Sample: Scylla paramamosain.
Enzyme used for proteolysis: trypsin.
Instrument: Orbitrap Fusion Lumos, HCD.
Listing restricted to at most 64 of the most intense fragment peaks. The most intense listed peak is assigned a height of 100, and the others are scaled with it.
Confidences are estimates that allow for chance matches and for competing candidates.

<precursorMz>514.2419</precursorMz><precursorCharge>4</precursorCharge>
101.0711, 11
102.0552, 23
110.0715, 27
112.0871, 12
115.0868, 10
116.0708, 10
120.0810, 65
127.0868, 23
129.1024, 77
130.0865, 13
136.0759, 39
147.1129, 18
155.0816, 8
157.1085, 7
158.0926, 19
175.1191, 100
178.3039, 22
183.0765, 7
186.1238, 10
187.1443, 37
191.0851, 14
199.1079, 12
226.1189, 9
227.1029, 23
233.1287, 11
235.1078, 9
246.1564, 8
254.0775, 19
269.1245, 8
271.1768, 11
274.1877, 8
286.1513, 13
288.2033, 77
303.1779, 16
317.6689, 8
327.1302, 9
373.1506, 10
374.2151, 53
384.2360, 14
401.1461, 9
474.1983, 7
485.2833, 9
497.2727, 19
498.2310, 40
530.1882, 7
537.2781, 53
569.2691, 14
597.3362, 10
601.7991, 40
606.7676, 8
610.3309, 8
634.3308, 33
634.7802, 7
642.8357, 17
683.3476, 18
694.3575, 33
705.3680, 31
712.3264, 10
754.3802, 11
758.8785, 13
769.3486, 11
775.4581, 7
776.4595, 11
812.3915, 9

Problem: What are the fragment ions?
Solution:
y1+ +R 175.1191
y2+ +Q 303.1779
y3+ +A 374.2151
y4+ +Y 537.2781
y5+ +P 634.3308
y5++ 317.6689
y6+ +A 705.3680
y10++ 601.7991
y12++ +GK 694.3575
y13++ +E 758.8785
y1-H2O+ 157.1085
y1-NH3+ 158.0926
y2-NH3+ 286.1513
b2-CH4SO+ 155.0816
b4-CH4SO+ 327.1302
b5-CH4SO+ 474.1983
a2+ 191.0851
int(GK) 186.1238
int(YA) 235.1078
int(PRED) 498.2310
int(PREDA) 569.2691
imm Q 101.0711
imm E 102.0552
imm R-NH3 112.0871
imm F 120.0810
imm Y 136.0759

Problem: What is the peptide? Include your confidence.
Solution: M[+15.9949]AGDFEGKPREDAPYAQR
Confidence in the match: confident, 99%
Competing matches: none

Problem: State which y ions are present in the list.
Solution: y1, y2, y3, y4, y5, y6, y10, y12 and y13.